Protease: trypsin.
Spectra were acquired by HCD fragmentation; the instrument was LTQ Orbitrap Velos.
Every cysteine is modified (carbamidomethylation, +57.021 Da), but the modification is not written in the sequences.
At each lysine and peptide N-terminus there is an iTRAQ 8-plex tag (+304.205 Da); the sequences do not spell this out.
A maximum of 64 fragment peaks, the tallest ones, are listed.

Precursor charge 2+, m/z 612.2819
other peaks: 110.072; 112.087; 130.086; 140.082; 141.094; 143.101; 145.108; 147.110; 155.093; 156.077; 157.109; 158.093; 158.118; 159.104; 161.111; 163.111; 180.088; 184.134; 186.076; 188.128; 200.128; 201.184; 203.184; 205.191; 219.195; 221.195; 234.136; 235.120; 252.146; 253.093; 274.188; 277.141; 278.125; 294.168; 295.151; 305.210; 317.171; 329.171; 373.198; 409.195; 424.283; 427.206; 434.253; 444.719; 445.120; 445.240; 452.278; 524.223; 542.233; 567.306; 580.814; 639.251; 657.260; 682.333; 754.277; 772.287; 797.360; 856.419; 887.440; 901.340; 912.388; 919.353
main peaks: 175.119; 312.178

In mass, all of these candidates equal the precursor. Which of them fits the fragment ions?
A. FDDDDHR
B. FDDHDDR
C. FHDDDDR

The answer is FDDDDHR, option A. Matches among the b and y ions: 11 for A, 7 for B and 3 for C.

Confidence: confident, 99%
Fragment assignments: y(1) = 175.119, y(2) = 312.178, y(3) = 427.206, y(4) = 542.233, y(5) = 657.260, y(6) = 772.287, b(1) = 452.278, b(2) = 567.306, b(3) = 682.333, b(4) = 797.360, b(5) = 912.388, y(1)-H2O = 157.109, y(1)-NH3 = 158.093, y(2)-H2O = 294.168, y(2)-NH3 = 295.151, y(3)-H2O = 409.195, y(4)-H2O = 524.223, y(5)-H2O = 639.251, y(6)-H2O = 754.277, a(1) = 424.283, DH internal = 253.093, H immonium = 110.072, R-NH3 immonium = 112.087, cleaved tag = 305.210